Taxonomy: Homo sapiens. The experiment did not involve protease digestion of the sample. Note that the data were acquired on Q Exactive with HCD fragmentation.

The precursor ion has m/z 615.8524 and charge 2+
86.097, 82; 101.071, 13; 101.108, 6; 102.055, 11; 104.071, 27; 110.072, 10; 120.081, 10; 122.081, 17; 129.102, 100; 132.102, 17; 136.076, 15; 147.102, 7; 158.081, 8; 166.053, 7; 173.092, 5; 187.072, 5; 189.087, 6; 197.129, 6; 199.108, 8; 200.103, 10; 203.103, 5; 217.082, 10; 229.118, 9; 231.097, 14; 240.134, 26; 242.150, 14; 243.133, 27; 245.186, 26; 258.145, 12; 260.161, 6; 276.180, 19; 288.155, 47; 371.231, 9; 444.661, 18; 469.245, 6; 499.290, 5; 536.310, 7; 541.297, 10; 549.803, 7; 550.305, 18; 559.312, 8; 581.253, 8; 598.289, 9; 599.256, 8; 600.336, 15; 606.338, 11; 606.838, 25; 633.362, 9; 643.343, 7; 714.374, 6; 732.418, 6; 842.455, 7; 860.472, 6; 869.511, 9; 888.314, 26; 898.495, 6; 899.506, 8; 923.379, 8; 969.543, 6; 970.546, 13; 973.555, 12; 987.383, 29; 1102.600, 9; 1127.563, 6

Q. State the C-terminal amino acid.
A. L/I, leucine or isoleucine.

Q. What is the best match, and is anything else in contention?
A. KEIQKLETEL
Reliability: very high, 99%

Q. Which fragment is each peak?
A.
ion	m/z
L/I immonium	86.097
Q immonium	101.071
a_1	101.108
E immonium	102.055
y_1	132.102
b_2-18	240.134
y_2-18	243.133
b_2	258.145
b_3	371.231
b_4	499.290
b_9-18^2	541.297
b_9^2	550.305
precursor-18^2	606.838
y_6	732.418
y_7-18	842.455
y_7	860.472
b_7	869.511
b_8	970.546
y_8	973.555
y_9	1102.600